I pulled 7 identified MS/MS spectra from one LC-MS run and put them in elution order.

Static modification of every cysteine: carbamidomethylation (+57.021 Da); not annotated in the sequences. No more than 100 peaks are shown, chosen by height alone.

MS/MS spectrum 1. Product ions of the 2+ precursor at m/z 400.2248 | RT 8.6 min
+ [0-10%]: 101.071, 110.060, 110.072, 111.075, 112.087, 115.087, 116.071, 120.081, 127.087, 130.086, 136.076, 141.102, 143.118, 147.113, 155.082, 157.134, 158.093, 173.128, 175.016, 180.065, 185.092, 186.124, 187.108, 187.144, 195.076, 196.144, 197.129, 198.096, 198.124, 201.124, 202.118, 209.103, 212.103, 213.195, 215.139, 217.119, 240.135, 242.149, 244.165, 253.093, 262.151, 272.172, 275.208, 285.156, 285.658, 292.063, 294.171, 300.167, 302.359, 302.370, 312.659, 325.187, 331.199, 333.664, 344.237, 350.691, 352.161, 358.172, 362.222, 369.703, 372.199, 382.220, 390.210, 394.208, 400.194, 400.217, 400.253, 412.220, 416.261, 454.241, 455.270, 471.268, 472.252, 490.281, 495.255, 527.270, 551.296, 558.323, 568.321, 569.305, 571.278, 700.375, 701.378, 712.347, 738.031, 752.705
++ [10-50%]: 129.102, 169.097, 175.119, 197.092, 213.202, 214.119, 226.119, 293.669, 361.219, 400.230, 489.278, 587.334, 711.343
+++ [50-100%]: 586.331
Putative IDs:
#1 VNPQVSR | 99%
PTMs: none
Explained intensity: 70%
Peak assignments: 586.331 = y5, 293.669 = y5^2, 214.119 = b2, 587.334 = y5 iso1, 361.219 = y3, 197.092 = b2-NH3, 489.278 = y4, 169.097 = VS-H2O internal, 226.119 = PQ internal, 175.119 = y1, 186.124 = a2, 294.171 = y5^2 iso1, 285.156 = y5-NH3^2, 700.375 = y6, 262.151 = y2, 187.108 = VS internal, 569.305 = y5-NH3, 472.252 = y4-NH3, 198.124 = PQ-CO internal, 325.187 = PQV internal, 568.321 = y5-H2O, 350.691 = y6^2, 490.281 = y4 iso1, 701.378 = y6 iso1, 112.087 = imm. R-NH3, 412.220 = PQVS internal, 158.093 = y1-NH3, 198.096 = b2-NH3 iso1, 212.103 = NP internal, 362.222 = y3 iso1, 285.658 = y5-NH3^2 iso1, 101.071 = imm. Q, 471.268 = y4-H2O

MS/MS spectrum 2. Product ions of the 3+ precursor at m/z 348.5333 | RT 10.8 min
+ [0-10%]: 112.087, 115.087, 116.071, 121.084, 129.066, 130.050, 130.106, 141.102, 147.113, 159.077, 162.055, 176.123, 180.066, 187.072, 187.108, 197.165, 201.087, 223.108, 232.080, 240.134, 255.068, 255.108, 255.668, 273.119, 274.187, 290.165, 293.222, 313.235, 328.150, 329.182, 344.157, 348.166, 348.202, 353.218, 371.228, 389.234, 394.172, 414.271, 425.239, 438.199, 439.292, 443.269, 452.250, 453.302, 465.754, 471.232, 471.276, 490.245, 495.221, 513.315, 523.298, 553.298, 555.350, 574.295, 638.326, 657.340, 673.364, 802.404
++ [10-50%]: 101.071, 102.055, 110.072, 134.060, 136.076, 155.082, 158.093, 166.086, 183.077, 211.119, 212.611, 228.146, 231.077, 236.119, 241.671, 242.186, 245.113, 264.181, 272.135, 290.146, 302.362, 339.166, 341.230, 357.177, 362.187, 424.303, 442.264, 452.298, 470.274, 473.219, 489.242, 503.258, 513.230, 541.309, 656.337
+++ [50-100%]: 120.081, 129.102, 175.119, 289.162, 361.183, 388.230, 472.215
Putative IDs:
#1 LKEALQADR | 99%
PTMs: none
Explained intensity: 40%
Peak assignments: 175.119 = y1, 361.183 = y3, 472.215 = y4-NH3, 489.242 = y4, 656.337 = y6-NH3, 290.146 = y2, 442.264 = b4, 101.071 = imm. Q, 272.135 = y2-H2O, 158.093 = y1-NH3, 102.055 = imm. E, 362.187 = y3 iso1, 473.219 = y4-NH3 iso1, 236.119 = y4-H2O^2, 242.186 = b2, 414.271 = a4, 657.340 = y6-NH3 iso1, 555.350 = b5, 329.182 = KEA internal, 273.119 = y2-NH3, 471.232 = y4-H2O, 112.087 = imm. R-NH3, 490.245 = y4 iso1, 802.404 = y7, 425.239 = b4-NH3, 673.364 = y6, 353.218 = b3-H2O, 465.754 = y8^2, 371.228 = b3, 344.157 = y3-NH3, 176.123 = y1 iso1, 443.269 = b4 iso1

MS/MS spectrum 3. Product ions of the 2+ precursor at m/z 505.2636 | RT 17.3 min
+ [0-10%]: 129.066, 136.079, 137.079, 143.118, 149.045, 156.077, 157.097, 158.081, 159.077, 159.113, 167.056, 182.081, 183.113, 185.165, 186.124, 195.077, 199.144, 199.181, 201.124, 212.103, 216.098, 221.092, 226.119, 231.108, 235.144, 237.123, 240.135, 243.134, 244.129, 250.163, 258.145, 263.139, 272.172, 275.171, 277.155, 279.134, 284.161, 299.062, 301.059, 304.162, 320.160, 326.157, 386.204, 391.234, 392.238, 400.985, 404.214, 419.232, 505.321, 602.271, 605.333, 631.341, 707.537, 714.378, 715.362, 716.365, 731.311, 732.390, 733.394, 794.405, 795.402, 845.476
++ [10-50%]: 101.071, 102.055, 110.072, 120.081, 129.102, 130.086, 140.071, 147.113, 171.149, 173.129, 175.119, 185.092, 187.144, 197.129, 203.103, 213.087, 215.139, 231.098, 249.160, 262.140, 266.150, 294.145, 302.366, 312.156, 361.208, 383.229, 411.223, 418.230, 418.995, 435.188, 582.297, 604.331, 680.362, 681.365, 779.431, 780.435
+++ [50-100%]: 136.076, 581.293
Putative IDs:
#1 ETVVYGVDK | 99%
PTMs: none
Explained intensity: 55%
Peak assignments: 581.293 = y5, 136.076 = imm. Y, 418.230 = y4, 680.362 = y6, 262.140 = y2, 779.431 = y7, 129.102 = y1-H2O, 213.087 = b2-H2O, 312.156 = b3-H2O, 582.297 = y5 iso1, 147.113 = y1, 102.055 = a1, 171.149 = VV-CO internal, 681.365 = y6 iso1, 173.129 = TV-CO internal, 435.188 = YGVD internal, 231.098 = b2, 203.103 = a2, 130.086 = y1-NH3, 361.208 = y3, 411.223 = b4-H2O, 780.435 = y7 iso1, 419.232 = VVYG internal, 320.160 = VYG internal, 201.124 = TV internal, 235.144 = VY-CO internal, 221.092 = YG internal, 199.144 = VV internal, 157.097 = GV internal, 244.129 = y2-H2O, 183.113 = TV-H2O internal, 137.079 = imm. Y iso1, 263.139 = VY internal

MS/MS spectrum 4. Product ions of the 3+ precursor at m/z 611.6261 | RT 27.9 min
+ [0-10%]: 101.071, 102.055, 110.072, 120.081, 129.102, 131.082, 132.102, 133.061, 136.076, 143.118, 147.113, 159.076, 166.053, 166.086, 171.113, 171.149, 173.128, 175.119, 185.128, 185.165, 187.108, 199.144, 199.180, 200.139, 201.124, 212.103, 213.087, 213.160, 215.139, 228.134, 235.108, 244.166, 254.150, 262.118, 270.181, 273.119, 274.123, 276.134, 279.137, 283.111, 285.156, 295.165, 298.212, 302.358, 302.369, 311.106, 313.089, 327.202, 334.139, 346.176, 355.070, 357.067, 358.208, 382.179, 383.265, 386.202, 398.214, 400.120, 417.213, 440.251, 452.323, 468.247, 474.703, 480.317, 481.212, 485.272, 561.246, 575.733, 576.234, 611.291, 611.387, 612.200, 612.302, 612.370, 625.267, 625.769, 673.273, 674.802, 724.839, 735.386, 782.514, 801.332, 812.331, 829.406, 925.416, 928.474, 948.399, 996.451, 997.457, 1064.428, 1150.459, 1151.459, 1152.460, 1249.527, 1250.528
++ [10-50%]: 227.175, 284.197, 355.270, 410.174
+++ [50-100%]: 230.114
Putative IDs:
#1 TGNLVVVSDFQCDNHK | 90%
PTMs: only the fixed ones
Explained intensity: 15%
Peak assignments: 273.119 = b3, 120.081 = imm. F, 1150.459 = y9, 129.102 = y1-H2O, 159.076 = b2, 386.202 = b4, 673.273 = y5, 948.399 = y7, 1151.459 = y9 iso1, 110.072 = imm. H, 358.208 = a4, 625.267 = y10^2, 1249.527 = y10, 575.733 = y9^2, 625.769 = y10^2 iso1, 147.113 = y1, 131.082 = a2, 674.802 = y11^2, 1250.528 = y10 iso1, 485.272 = b5, 474.703 = y7^2, 801.332 = y6, 1152.460 = y9 iso2, 101.071 = imm. Q, 274.123 = b3 iso1, 398.214 = y3, 468.247 = b5-NH3, 576.234 = y9^2 iso1

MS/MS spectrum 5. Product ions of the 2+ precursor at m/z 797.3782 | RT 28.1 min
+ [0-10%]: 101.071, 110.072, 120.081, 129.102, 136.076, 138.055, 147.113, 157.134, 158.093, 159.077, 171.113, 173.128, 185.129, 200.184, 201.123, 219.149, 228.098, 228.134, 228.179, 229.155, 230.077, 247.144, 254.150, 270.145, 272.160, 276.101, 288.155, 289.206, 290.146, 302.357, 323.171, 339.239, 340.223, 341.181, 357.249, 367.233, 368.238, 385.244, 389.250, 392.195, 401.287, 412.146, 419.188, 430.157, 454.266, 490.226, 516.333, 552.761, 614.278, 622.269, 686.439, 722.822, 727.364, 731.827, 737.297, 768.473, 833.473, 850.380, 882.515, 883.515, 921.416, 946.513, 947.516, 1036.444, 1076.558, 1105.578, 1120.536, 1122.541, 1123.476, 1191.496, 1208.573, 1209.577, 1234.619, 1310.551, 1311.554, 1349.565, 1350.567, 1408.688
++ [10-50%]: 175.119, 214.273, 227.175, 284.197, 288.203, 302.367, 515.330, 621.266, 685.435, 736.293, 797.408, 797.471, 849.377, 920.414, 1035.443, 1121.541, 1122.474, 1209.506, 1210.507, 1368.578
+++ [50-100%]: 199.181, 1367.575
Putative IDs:
#1 IIGTSSDAIDMAEDR | 99%
PTMs: none
Explained intensity: 67%
Peak assignments: 199.181 = a2, 1367.575 = y13, 1368.578 = y13 iso1, 227.175 = b2, 736.293 = y6, 1209.506 = y11, 621.266 = y5, 175.119 = y1, 920.414 = y8, 1122.474 = y10, 849.377 = y7, 1035.443 = y9, 284.197 = b3, 1210.507 = y11 iso1, 290.146 = y2, 1310.551 = y12, 254.150 = IGT-H2O internal, 1349.565 = y13-H2O, 157.134 = AI-CO internal, 490.226 = y4, 1123.476 = y10 iso1, 272.160 = IGT internal, 921.416 = y8 iso1, 419.188 = y3, 1036.444 = y9 iso1, 185.129 = AI internal, 1311.554 = y12 iso1, 159.077 = GT internal, 367.233 = b4-H2O, 622.269 = y5 iso1, 1350.567 = y13-H2O iso1, 385.244 = b4, 737.297 = y6 iso1, 454.266 = b5-H2O, 200.184 = a2 iso1, 171.113 = IG internal, 228.179 = b2 iso1, 727.364 = b8-H2O, 850.380 = y7 iso1, 357.249 = a4, 1191.496 = y11-H2O, 731.827 = y14-H2O^2, 158.093 = y1-NH3, 368.238 = b4-H2O iso1
Further peaks fit a co-eluting peptide: GDNDDQNM[+15.9949]GINILR (2+), giving 288.203 = y2, 401.287 = y3, 515.330 = y4, 685.435 = y6, 946.513 = y8

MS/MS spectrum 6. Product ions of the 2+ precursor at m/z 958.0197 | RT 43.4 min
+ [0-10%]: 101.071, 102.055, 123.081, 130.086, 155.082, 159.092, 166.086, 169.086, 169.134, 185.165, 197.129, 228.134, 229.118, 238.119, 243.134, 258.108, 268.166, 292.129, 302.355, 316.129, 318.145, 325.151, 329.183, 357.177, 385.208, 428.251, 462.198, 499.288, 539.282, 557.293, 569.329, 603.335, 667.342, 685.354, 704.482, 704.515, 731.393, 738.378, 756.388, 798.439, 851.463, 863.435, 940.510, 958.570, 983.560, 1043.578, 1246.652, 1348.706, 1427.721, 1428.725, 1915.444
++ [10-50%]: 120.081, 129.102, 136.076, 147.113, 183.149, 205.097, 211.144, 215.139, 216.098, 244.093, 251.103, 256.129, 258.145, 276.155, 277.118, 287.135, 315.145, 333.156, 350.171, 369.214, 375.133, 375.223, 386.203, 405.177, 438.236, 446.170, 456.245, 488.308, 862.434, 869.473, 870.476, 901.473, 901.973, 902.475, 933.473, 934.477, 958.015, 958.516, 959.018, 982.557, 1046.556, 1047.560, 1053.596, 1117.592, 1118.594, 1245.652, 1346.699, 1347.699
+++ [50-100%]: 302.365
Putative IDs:
#1 IPGTSLTQAIAMQDLVEK | 99%
PTMs: none
Explained intensity: 65%
Peak assignments: 933.473 = y8, 958.516 = p^2 iso1, 216.098 = QD-CO internal, 276.155 = y2, 901.473 = y17^2, 1046.556 = y9, 869.473 = b9, 147.113 = y1, 1117.592 = y10, 258.145 = y2-H2O, 958.015 = p^2, 1346.699 = y12, 982.557 = b10, 456.245 = b5, 901.973 = y17^2 iso1, 183.149 = a2, 1347.699 = y12 iso1, 862.434 = y7, 870.476 = b9 iso1, 959.018 = p^2 iso2, 256.129 = PGT internal, 902.475 = y17^2 iso2, 488.308 = y4, 1047.560 = y9 iso1, 375.223 = y3, 375.133 = MQD internal, 1245.652 = y11, 244.093 = QD internal, 438.236 = b5-H2O, 129.102 = y1-H2O, 369.214 = b4, 934.477 = y8 iso1, 1118.594 = y10 iso1, 446.170 = AMQD internal, 211.144 = b2, 1053.596 = b11, 215.139 = LT internal, 603.335 = y5, 101.071 = imm. Q, 155.082 = PG internal, 197.129 = LT-H2O internal, 428.251 = a5, 983.560 = b10 iso1, 357.177 = QDL internal, 1348.706 = y12 iso2, 569.329 = b6, 557.293 = PGTSLT internal, 238.119 = PGT-H2O internal, 731.393 = y6, 1246.652 = y11 iso1, 229.118 = DL internal, 1427.721 = b14, 863.435 = y7 iso1, 130.086 = y1-NH3, 102.055 = imm. E, 1428.725 = b14 iso1, 851.463 = b9-H2O, 268.166 = b3, 798.439 = b8

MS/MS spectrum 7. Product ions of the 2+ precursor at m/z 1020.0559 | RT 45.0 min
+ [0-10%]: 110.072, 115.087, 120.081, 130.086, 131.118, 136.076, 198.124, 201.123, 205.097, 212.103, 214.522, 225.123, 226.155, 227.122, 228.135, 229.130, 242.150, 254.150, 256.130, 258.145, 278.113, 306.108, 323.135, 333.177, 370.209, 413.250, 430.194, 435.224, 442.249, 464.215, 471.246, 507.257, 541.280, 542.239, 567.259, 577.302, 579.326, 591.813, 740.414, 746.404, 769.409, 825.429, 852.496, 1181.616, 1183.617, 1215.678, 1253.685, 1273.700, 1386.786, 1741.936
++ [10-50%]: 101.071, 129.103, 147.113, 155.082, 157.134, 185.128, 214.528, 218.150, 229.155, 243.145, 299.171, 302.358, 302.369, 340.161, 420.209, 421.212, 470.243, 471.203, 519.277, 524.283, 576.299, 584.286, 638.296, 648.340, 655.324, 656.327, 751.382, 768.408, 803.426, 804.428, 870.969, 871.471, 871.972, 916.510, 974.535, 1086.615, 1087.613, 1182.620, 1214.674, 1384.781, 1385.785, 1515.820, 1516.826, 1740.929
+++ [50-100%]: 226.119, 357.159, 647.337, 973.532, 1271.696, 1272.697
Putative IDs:
#1 AINPQMIGQLGLGVAGVSDAK | 99%
PTMs: none
Explained intensity: 83%
Peak assignments: 1271.696 = y14, 973.532 = y11, 226.119 = PQ internal, 1272.697 = y14 iso1, 357.159 = PQM internal, 647.337 = y7, 420.209 = y4, 655.324 = b6, 803.426 = y9, 576.299 = y6, 768.408 = b7, 974.535 = y11 iso1, 299.171 = b3, 870.969 = y18^2, 1086.615 = y12, 1384.781 = y15, 871.471 = y18^2 iso1, 470.243 = PQMI internal, 218.150 = y2, 1515.820 = y16, 340.161 = NPQ internal, 1385.785 = y15 iso1, 185.128 = b2, 157.134 = a2, 804.428 = y9 iso1, 656.327 = b6 iso1, 1087.613 = y12 iso1, 1516.826 = y16 iso1, 638.296 = b6-NH3, 871.972 = y18^2 iso2, 751.382 = b7-NH3, 129.103 = y1-H2O, 916.510 = y10, 1214.674 = y13, 101.071 = imm. Q, 1740.929 = y18, 519.277 = y5, 147.113 = y1, 471.203 = NPQM internal, 648.340 = y7 iso1, 524.283 = b5, 421.212 = y4 iso1, 1273.700 = y14 iso2, 333.177 = y3, 746.404 = y8, 227.122 = PQ internal iso1, 201.123 = y2-NH3, 130.086 = y1-NH3, 242.150 = QL internal, 228.135 = IN internal, 740.414 = a7, 507.257 = b5-NH3, 1215.678 = y13 iso1, 212.103 = NP internal, 769.409 = b7 iso1, 577.302 = y6 iso1, 1386.786 = y15 iso2, 1253.685 = y14-H2O, 198.124 = PQ-CO internal, 825.429 = b8, 471.246 = PQMI internal iso1, 1741.936 = y18 iso1

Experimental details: Sampled organism(s): Legionella pneumophila. Cleavage enzyme: trypsin. The instrument was Q Exactive, and the fragmentation method was HCD.